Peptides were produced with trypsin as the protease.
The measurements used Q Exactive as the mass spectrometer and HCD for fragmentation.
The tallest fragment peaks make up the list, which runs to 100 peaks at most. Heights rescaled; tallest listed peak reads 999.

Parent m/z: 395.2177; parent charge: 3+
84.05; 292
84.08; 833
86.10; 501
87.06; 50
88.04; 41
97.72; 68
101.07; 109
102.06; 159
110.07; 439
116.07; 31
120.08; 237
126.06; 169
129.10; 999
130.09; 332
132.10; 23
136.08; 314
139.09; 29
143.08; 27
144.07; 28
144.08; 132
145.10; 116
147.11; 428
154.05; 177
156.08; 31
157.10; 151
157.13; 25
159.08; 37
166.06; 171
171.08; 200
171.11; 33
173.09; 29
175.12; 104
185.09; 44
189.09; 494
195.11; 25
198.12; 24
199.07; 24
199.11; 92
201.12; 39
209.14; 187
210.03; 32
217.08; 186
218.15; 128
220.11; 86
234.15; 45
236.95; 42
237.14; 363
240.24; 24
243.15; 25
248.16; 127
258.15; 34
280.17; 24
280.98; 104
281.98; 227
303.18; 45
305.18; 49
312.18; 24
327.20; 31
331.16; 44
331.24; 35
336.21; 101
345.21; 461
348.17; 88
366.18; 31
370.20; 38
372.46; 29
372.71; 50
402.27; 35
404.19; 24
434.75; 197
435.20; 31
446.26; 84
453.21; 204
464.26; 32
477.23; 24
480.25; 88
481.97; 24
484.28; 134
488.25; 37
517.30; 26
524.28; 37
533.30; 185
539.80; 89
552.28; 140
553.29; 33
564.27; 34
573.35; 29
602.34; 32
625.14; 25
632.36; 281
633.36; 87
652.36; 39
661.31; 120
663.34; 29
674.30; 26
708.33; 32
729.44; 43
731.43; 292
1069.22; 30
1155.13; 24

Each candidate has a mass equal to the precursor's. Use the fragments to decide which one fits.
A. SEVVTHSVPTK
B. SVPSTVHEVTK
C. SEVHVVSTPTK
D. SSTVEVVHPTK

C; SEVHVVSTPTK.

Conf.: confident, 99%
Annotation: 129.10 [y1-H2O], 84.08 [imm(K-NH3)], 189.09 [a2], 345.21 [y3], 110.07 [imm(H)], 147.11 [y1], 130.09 [y1-NH3], 84.05 [imm(E-H2O)], 731.43 [y7], 632.36 [y6], 453.21 [b4], 434.75 [y8(2+)], 217.08 [b2], 533.30 [y5], 102.06 [imm(E)], 552.28 [b5], 484.28 [y9(2+)], 248.16 [y2], 336.21 [VHV internal], 539.80 [y10-H2O(2+)], 348.17 [EVH-H2O internal], 446.26 [y4], 258.15 [y5-H2O(2+)], 116.07 [y2-NH3(2+)], 435.20 [b4-H2O], 327.20 [y3-H2O], 366.18 [EVH internal], 199.07 [b2-H2O]